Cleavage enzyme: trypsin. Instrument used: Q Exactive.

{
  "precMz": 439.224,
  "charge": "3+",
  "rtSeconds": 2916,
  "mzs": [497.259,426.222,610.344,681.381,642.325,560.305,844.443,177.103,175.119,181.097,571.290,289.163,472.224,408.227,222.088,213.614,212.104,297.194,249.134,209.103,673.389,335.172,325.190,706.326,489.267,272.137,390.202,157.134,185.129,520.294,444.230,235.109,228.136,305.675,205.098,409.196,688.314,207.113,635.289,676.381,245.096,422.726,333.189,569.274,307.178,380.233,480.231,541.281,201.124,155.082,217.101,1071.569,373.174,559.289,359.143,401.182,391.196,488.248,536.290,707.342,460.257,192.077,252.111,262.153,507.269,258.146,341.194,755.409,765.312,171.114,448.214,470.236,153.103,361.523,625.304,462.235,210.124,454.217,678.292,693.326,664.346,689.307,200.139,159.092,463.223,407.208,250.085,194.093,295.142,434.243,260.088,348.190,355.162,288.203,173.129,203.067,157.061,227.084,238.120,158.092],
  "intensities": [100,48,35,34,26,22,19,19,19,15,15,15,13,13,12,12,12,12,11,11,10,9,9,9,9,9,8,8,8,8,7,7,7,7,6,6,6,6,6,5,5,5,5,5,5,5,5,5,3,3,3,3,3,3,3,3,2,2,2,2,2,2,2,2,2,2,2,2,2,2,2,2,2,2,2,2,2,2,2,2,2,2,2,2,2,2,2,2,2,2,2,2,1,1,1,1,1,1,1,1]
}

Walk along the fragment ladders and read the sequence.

Precursor record: m/z 439.224 | charge 3+ | neutral mass 1314.650 Da.

y series read C-terminus first; origin at water plus a proton (19.018):
y1 175.119: +156.101 = R
y2 289.163: +114.044 = N
y3 426.222: +137.059 = H
y4 497.259: +71.037 = A
y5 610.344: +113.085 = L/I
y6 681.381: +71.037 = A
y7 844.443: +163.062 = Y
y 1071.569: +227.126 = a gap that fits A + R, or L/I + N, or Q + V (order open)
Subtracting the last y ion from MH+: 244.09 = a gap that fits D + E, or M(+15.99) + P (order open)

b ions read from the N-terminal end; the starting point is a proton (1.007):
b2 245.096: +244.089 = a gap that fits D + E, or M(+15.99) + P (order open)
b 359.143: +114.047 = a gap consistent with N, or G + G
b 472.224: +113.081 = L/I
b 635.289: +163.065 = Y
b 706.326: +71.037 = A

Sequence with mass gaps: [244.089][114.047]LYALAHNR. Mass does not tell L from I, so L stands for either.

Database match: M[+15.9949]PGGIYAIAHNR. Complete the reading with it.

M[+15.9949]P weighs 244.088, for the gap of 244.089.
GG weighs 114.043, for the gap of 114.047.
The whole peptide comes to 1314.650 Da, against 1314.650 measured.

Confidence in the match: near certain, 99%
Labelled peaks: 497.259 -> y4, 426.222 -> y3, 610.344 -> y5, 681.381 -> y6, 642.325 -> b7-CH4SO, 844.443 -> y7, 175.119 -> y1, 181.097 -> b2-CH4SO, 571.290 -> b6-CH4SO, 289.163 -> y2, 472.224 -> b5, 408.227 -> b5-CH4SO, 213.614 -> y3^2+, 212.104 -> internal-PGG, 249.134 -> y4^2+, 209.103 -> internal-AH, 325.190 -> internal-PGGI, 706.326 -> b7, 272.137 -> y2-NH3, 157.134 -> internal-AI-CO, 185.129 -> internal-AI, 444.230 -> a5, 235.109 -> internal-YA, 228.136 -> internal-GGI, 305.675 -> y5^2+, 205.098 -> y3-NH3^2+, 409.196 -> y3-NH3, 688.314 -> b7-H2O, 207.113 -> internal-YA-CO, 635.289 -> b6, 245.096 -> b2, 422.726 -> y7^2+, 480.231 -> y4-NH3, 155.082 -> internal-PG, 217.101 -> a2, 1071.569 -> y10, 559.289 -> internal-PGGIYA, 359.143 -> b4, 391.196 -> internal-GGIY, 488.248 -> internal-PGGIY, 536.290 -> y10^2+, 252.111 -> internal-HN, 341.194 -> y6^2+, 755.409 -> b8-CH4SO, 171.114 -> internal-GI, 454.217 -> b5-H2O, 295.142 -> b4-CH4SO, 227.084 -> b2-H2O, 238.120 -> b3-CH4SO, 158.092 -> y1-NH3